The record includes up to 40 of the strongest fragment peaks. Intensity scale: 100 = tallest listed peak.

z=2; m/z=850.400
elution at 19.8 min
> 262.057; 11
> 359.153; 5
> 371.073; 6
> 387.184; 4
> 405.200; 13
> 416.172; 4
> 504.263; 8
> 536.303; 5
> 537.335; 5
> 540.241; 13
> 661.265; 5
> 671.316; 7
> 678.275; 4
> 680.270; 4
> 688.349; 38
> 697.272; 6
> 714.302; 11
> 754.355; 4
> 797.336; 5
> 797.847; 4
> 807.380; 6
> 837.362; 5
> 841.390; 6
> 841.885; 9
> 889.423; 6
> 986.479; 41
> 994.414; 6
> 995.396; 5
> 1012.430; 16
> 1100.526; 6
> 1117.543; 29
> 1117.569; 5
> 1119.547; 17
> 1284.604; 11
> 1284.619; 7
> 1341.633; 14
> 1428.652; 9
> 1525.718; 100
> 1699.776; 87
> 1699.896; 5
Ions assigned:
359.15: b4
387.18: y3-18
405.20: y3
416.17: b5
504.26: y4
540.24: internal PSGPSN
671.32: y13^2+
688.35: y6
697.27: b8-17
714.30: b8
754.36: y15-18^2+
841.39: precursor-18^2+
841.89: precursor-17^2+
889.42: y8
986.48: y9
994.41: b11-18
995.40: b11-17
1012.43: b11
1100.53: y10
1284.60: y12
1341.63: y13
1428.65: y14
1525.72: y15
1699.78: precursor
Suggested sequence: SSPSGPSNPSNPSVEEK [0.99]
Explained intensity: 78%
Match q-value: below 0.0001
Protein match: BRI3-binding protein (BRI3BP, Q8WY22)
Species: Homo sapiens
Measured neutral mass: 1698.785 Da
Stretches of unproven order: P6-S7, S10-N11, P12-S13, E15-K17

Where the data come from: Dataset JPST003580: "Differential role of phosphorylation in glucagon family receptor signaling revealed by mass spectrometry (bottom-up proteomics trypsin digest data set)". The sample was obtained from Homo sapiens. Experimental condition: strain: FreeStyle 293-F; material: cells; treatment: vehicle (DMSO); time: 10 min. Protein cleavage by trypsin.